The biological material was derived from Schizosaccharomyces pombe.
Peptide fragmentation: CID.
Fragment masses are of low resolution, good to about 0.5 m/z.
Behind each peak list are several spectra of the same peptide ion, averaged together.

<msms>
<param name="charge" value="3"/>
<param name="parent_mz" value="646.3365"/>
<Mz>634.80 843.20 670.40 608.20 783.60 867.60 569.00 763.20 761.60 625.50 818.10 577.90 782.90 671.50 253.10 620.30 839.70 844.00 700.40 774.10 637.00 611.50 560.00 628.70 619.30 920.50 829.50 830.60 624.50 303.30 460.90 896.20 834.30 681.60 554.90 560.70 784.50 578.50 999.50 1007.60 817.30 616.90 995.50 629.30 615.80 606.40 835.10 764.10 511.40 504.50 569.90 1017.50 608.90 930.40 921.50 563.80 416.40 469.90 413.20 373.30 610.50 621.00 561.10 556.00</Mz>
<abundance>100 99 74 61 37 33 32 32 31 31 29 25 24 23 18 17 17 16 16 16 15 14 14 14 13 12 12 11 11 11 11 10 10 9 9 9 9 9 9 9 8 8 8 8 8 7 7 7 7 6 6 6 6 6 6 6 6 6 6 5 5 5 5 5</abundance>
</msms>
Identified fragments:
* 373.30 = y3+
* 670.40 = y6+
* 783.60 = y7+
* 920.50 = y8+
* 460.90 = y8++
* 1007.60 = y9+
* 504.50 = y9++
* 560.70 = y10++
* 681.60 = y12++
* 763.20 = y13++
* 843.20 = y14++
* 608.20 = y15+++
* 253.10 = b2+
* 413.20 = b3+
* 817.30 = b6+
* 930.40 = b7+
* 1017.50 = b8+
* 577.90 = b9++
* 782.90 = b13++
* 839.70 = b14++
* 896.20 = b15++
* 569.00 = b9-H2O++
* 774.10 = b13-H2O++
* 671.50 = y6+ iso1
* 784.50 = y7+ iso1
* 921.50 = y8+ iso1
Candidates:
  DHC(cam)YLQLSHLPAEILK (0.99)
Modified residues: carbamidomethylation on C3
Formula: C87H137N23O25S
Theoretical neutral mass: 1935.9877 Da
From protein: Probable succinate dehydrogenase [ubiquinone] flavoprotein subunit, mitochondrial (sdh1, Q9UTJ7)
Residues: 355-370
Protein's organism: Schizosaccharomyces pombe
Residues whose order the peaks leave open: L5-Q6, P11-E13